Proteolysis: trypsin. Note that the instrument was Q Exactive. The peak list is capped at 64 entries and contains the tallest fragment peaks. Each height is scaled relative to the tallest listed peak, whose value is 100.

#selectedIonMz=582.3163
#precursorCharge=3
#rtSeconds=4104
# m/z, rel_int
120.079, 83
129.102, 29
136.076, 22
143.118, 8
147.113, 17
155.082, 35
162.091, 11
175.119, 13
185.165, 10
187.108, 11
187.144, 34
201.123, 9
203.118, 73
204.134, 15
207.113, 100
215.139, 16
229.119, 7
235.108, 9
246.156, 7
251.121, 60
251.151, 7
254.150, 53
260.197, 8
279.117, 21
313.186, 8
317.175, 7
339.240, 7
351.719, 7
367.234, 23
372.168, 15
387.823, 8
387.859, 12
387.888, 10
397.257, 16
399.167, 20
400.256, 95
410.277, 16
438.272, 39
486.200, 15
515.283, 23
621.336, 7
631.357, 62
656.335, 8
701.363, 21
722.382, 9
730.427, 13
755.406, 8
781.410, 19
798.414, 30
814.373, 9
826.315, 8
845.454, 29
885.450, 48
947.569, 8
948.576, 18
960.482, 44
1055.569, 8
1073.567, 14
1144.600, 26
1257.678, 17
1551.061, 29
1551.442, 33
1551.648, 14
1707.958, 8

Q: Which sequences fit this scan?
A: SFPGVLALDDVSFHLK
Match confidence: 99%

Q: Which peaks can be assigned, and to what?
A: 147.113: y1 +K | 260.197: y2 +L | 397.257: y3 +H | 631.357: y5 +SF | 730.427: y6 +V | 845.454: y7 +D | 960.482: y8 +D | 1073.567: y9 +L | 1144.600: y10 +A | 1257.678: y11 +L | 235.108: b2 +SF | 129.102: y1-H2O | 207.113: a2 | 254.150: internal PGV | 367.234: internal PGVL | 372.168: internal SFH | 438.272: internal PGVLA | 120.079: F immonium

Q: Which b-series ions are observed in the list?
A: b2.

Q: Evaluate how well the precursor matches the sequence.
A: Theoretical m/z = 582.3138, thus error = +4.3 ppm.

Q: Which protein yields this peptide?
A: Sugar ABC transporter ATP-binding protein (FUT82_05745, A0AAE6ITC1, Treponema phagedenis), residues 22 to 37 (other genes whose proteins hold it: 1).

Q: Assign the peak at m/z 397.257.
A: The m/z 397.257 peak is y3, meaning the last 3 residues (HLK), charge 1+.